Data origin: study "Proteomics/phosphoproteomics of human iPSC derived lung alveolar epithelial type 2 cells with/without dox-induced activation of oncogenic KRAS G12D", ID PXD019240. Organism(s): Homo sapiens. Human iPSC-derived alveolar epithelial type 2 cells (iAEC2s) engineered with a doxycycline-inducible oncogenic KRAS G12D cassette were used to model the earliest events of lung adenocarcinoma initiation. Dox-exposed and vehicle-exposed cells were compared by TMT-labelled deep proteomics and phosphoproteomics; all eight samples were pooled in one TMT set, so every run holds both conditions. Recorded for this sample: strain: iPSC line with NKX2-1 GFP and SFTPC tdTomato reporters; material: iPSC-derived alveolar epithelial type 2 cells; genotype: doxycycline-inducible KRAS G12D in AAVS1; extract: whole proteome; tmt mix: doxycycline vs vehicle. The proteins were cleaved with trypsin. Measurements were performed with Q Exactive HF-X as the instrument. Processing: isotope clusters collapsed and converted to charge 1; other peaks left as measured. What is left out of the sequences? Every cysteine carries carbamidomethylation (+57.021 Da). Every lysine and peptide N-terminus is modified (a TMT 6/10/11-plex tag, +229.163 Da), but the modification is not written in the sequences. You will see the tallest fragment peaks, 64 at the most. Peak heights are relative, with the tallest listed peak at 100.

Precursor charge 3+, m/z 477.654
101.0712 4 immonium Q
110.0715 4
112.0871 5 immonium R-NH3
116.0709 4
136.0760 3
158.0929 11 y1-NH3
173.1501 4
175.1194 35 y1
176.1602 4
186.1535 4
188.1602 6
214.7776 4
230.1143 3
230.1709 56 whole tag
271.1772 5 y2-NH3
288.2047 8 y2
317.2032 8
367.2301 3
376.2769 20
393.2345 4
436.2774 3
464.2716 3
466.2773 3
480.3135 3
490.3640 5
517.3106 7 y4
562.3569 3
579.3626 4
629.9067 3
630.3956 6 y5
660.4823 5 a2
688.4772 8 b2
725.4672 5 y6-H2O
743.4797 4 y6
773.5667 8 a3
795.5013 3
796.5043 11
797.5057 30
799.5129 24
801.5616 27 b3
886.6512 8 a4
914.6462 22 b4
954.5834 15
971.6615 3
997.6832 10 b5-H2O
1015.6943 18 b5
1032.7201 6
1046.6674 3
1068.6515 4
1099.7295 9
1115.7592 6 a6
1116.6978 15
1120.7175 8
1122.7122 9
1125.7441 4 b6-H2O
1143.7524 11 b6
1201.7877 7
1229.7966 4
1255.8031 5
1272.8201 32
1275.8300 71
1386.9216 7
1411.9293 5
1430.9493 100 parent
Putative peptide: TKLITQLR (prob. 0.99)
Modifications: only the fixed ones
Matched intensity: 50%
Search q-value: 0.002
From protein: Golgin subfamily A member 4 (GOLGA4, Q13439)
Residues: 342-349